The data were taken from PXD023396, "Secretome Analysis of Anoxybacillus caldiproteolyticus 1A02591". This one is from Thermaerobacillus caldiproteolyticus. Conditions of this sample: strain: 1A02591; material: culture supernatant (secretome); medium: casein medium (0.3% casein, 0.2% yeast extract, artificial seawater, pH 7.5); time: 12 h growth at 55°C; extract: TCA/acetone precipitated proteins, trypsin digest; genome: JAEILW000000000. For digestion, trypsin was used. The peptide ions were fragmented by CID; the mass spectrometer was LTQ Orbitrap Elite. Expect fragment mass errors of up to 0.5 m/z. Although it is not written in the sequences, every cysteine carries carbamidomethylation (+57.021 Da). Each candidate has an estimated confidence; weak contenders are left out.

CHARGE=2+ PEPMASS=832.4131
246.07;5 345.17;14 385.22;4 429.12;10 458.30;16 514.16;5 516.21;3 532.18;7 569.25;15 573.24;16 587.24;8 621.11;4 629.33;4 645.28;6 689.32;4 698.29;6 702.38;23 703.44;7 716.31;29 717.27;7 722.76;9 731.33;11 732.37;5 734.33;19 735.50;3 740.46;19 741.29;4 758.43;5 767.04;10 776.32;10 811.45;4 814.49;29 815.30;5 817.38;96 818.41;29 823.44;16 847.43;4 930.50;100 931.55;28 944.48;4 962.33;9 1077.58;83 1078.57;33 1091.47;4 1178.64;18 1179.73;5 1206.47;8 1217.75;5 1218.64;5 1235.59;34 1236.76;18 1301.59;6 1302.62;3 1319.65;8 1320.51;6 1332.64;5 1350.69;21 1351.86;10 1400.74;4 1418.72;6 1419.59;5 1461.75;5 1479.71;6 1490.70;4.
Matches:
  IAEDGTFLDEDIVAR [firm, 99%]
Modified residues: none; Calculated monoisotopic mass: 1662.8101 Da; Error: +0.9 ppm; Share of listed intensity explained: 87%; Bonds covered: 13 of 14; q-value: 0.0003; Source protein: DNA-directed RNA polymerase subunit beta (rpoB, A0A7W0BZG7); Residues: 581-595; Organism: Thermaerobacillus caldiproteolyticus; Residues whose order the peaks leave open: A14-R15
What each peak is: 246.07 y2+, 345.17 y3+, 458.30 y4+, 573.24 y5+, 702.38 y6+, 817.38 y7+, 930.50 y8+, 1077.58 y9+, 1178.64 y10+, 1235.59 y11+, 1350.69 y12+, 1479.71 y13+, 740.46 y13++, 776.32 y14++, 429.12 b4+, 587.24 b6+, 734.33 b7+, 847.43 b8+, 962.33 b9+, 1091.47 b10+, 1206.47 b11+, 1319.65 b12+, 1418.72 b13+, 1217.75 y11-H2O+, 1332.64 y12-H2O+, 731.33 y13-H2O++, 767.04 y14-H2O++, 569.25 b6-H2O+, 716.31 b7-H2O+, 944.48 b9-H2O+, 1301.59 b12-H2O+, 1400.74 b13-H2O+, 823.44 precursor-H2O++, 703.44 y6+ isotope, 717.27 b7-H2O+ isotope, 735.50 b7+ isotope, 818.41 y7+ isotope, 931.55 y8+ isotope, 1078.57 y9+ isotope, 1179.73 y10+ isotope, 1236.76 y11+ isotope, 1302.62 b12-H2O+ isotope, 1320.51 b12+ isotope, 1351.86 y12+ isotope, 1419.59 b13+ isotope